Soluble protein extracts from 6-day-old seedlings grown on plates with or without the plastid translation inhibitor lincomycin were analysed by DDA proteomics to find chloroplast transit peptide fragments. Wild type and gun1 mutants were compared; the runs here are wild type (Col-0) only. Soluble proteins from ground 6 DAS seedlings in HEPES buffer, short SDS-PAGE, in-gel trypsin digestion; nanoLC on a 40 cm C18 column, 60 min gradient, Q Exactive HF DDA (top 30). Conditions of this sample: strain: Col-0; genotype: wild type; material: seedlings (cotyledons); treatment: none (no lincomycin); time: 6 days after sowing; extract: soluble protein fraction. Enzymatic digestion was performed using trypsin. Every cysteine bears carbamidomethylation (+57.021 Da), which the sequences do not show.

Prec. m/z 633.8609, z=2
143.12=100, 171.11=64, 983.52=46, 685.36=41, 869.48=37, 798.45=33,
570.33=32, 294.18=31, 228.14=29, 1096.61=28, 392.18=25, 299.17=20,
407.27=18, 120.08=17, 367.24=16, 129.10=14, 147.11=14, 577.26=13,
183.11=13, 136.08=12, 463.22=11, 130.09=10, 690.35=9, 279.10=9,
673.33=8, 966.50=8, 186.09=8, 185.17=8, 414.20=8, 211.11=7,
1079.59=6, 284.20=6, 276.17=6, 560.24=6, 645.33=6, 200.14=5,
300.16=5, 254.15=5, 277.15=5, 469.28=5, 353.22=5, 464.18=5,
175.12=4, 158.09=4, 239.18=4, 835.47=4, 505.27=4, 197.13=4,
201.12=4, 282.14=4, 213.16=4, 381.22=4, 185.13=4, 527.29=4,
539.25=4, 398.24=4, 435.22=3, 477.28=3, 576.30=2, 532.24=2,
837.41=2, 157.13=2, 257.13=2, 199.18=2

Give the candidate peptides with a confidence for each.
{"AVLNAIDYLFK": "high, 99%"}

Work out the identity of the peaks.
120.08 immonium F, 129.10 y1-H2O, 130.09 y1-NH3, 136.08 immonium Y, 143.12 a2, 147.11 y1, 157.13 internal AI-CO, 158.09 internal NA-CO, 171.11 b2, 185.13 internal AI, 185.17 internal VL-CO, 186.09 internal NA, 200.14 internal LN-CO, 213.16 internal VL, 228.14 internal LN, 276.17 y2-H2O, 277.15 y2-NH3, 279.10 internal DY, 284.20 b3, 294.18 y2, 299.17 internal LNA, 300.16 internal AID, 381.22 b4-NH3, 392.18 internal IDY, 398.24 b4, 407.27 y3, 414.20 internal NAID, 463.22 internal AIDY, 469.28 b5, 505.27 internal IDYL, 570.33 y4, 685.36 y5, 798.45 y6, 869.48 y7, 966.50 y8-NH3, 983.52 y8, 1079.59 y9-NH3, 1096.61 y9

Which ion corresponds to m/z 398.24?
m/z 398.24 is b4: the first 4 residues (AVLN), charge 1+.

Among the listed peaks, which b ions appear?
b2, b3, b4 and b5.

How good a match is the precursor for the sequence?
The calculated value is m/z 633.8583, and the resulting error is +4.2 ppm.